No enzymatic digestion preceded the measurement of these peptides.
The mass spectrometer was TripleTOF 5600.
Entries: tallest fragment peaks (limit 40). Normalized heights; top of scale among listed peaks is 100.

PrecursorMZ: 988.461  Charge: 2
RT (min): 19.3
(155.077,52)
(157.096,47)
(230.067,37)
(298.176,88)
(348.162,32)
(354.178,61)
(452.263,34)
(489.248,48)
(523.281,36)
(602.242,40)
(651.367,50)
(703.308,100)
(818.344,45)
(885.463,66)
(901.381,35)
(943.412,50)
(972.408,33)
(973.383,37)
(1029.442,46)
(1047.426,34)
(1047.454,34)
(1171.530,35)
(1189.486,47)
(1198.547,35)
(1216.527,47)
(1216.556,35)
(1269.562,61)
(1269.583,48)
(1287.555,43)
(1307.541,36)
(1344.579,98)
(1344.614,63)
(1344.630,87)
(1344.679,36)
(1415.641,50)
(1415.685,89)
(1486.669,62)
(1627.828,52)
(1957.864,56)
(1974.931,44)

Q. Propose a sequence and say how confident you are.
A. SPIPGAGAYADDTAGAAAATGNG
P(correct): 0.99

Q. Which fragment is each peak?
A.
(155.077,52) [n/a]
(157.096,47) [a2]
(230.067,37) [n/a]
(298.176,88) [b3]
(348.162,32) [y4]
(354.178,61) [PGAGA internal]
(452.263,34) [b5]
(489.248,48) [n/a]
(523.281,36) [b6]
(602.242,40) [n/a]
(651.367,50) [b8]
(703.308,100) [n/a]
(818.344,45) [n/a]
(885.463,66) [b10]
(901.381,35) [n/a]
(943.412,50) [n/a]
(972.408,33) [n/a]
(973.383,37) [n/a]
(1029.442,46) [n/a]
(1047.426,34) [n/a]
(1047.454,34) [n/a]
(1171.530,35) [n/a]
(1189.486,47) [n/a]
(1198.547,35) [b13-H2O]
(1216.527,47) [n/a]
(1216.556,35) [b13]
(1269.562,61) [n/a]
(1269.583,48) [b14-H2O]
(1287.555,43) [b14]
(1307.541,36) [y15-H2O]
(1344.579,98) [n/a]
(1344.614,63) [b15]
(1344.630,87) [n/a]
(1344.679,36) [n/a]
(1415.641,50) [b16]
(1415.685,89) [n/a]
(1486.669,62) [b17]
(1627.828,52) [n/a]
(1957.864,56) [n/a]
(1974.931,44) [n/a]

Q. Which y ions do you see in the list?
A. y4.

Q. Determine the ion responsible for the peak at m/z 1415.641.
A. The peak at m/z 1415.641 comes from b16, that is, the first 16 residues (SPIPGAGAYADDTAGA), charge 1+.

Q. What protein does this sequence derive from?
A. N(4)-(beta-N-acetylglucosaminyl)-L-asparaginase (AGA, P20933), residues 238 to 260.